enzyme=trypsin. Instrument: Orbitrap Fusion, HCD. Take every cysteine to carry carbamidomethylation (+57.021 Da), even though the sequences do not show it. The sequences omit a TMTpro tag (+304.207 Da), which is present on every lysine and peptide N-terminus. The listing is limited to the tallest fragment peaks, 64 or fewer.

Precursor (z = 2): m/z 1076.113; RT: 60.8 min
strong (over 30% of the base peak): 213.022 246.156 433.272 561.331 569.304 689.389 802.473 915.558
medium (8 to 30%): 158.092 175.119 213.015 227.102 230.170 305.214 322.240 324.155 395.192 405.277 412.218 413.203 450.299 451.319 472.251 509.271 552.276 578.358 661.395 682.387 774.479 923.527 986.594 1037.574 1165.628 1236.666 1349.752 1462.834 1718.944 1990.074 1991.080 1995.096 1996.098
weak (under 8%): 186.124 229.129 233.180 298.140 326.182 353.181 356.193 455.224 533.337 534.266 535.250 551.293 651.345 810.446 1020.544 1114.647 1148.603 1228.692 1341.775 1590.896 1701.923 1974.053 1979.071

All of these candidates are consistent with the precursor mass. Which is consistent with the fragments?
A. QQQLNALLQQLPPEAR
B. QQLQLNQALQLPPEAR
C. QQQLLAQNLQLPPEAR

The answer is C. Matched b and y fragment ions: 15 for A, 17 for B and 23 for C.

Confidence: 0.99
Fragment ions: [(158.09, "y1-NH3"), (175.12, "y1"), (227.10, "internal-PE"), (229.13, "y2-NH3"), (246.16, "y2"), (298.14, "internal-PEA"), (305.21, "cleaved tag"), (324.16, "internal-PPE"), (356.19, "internal-QNL"), (395.19, "internal-PPEA"), (405.28, "a1"), (433.27, "b1"), (455.22, "y4-NH3"), (472.25, "y4"), (533.34, "a2"), (551.29, "y5-H2O"), (552.28, "y5-NH3"), (561.33, "b2"), (569.30, "y5"), (661.40, "a3"), (682.39, "y6"), (689.39, "b3"), (774.48, "a4"), (802.47, "b4"), (810.45, "y7"), (915.56, "b5"), (923.53, "y8"), (986.59, "b6"), (1020.54, "y9-NH3"), (1037.57, "y9"), (1114.65, "b7"), (1148.60, "y10-NH3"), (1165.63, "y10"), (1228.69, "b8"), (1236.67, "y11"), (1341.78, "b9"), (1349.75, "y12"), (1462.83, "y13"), (1590.90, "y14"), (1701.92, "y15-NH3"), (1718.94, "y15")]